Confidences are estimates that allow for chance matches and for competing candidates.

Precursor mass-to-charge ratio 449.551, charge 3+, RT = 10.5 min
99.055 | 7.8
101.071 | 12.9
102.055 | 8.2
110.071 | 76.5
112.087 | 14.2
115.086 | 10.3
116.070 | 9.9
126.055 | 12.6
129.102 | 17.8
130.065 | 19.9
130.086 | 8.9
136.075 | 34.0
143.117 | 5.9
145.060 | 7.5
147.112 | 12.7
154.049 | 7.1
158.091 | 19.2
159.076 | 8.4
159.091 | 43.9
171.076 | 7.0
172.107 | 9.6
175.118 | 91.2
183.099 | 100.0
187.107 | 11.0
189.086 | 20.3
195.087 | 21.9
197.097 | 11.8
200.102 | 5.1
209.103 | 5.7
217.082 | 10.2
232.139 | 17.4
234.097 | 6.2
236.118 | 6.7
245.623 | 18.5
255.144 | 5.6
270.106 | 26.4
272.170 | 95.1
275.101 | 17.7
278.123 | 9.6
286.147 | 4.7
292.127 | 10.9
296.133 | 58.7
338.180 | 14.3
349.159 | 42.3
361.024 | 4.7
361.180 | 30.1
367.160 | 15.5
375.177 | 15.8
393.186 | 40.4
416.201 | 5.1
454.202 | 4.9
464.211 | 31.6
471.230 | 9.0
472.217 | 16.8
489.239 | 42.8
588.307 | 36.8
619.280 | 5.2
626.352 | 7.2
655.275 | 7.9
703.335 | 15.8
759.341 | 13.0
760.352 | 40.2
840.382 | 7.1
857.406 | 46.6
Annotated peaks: 175.118 -> y1 | 110.071 -> H immonium | 296.133 -> b3 | 857.406 -> y8 | 489.239 -> y4 | 393.186 -> b4 | 760.352 -> y7 | 588.307 -> y5 | 464.211 -> int(PPPGD) | 361.180 -> y3 | 270.106 -> int(PGD) | 195.087 -> b2 | 158.091 -> y1-NH3 | 245.623 -> b5^2 | 472.217 -> y4-NH3 | 703.335 -> y6 | 375.177 -> b4-H2O | 367.160 -> int(PPGD) | 112.087 -> R-NH3 immonium | 759.341 -> b8 | 101.071 -> Q immonium | 197.097 -> b4^2 | 278.123 -> b3-H2O | 471.230 -> y4-H2O | 159.076 -> int(GT) | 102.055 -> E immonium | 840.382 -> y8-NH3 | 236.118 -> y4-H2O^2 | 286.147 -> y2-H2O
Proposed peptide: HGTPPPGDVQGER [99%]
PTMs: none | Calculated mass: 1345.6375 Da | Matched intensity: 55% | Bonds covered: 10 of 12 | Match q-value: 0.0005 | Protein: DHHA1 domain-containing protein (NITMOv2_4288, A0A0K2GI92) | Position in protein: 48-60 | Organism: Nitrospira moscoviensis | Order taken from the database: H1-G2, G11-E12

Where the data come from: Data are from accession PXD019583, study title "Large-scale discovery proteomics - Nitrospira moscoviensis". organism=Nitrospira moscoviensis. Recorded for this sample: run type: fraction series; strain: M-1; genome: NZ_CP011801.1; material: cells; medium: NOB mineral salts medium with nitrite; setting: membrane bioreactor, steady state; extract: soluble protein fraction, high pH reversed-phase fractionated; fraction: high pH fraction 1. The proteins underwent trypsin digestion. Instrument of acquisition: Q Exactive.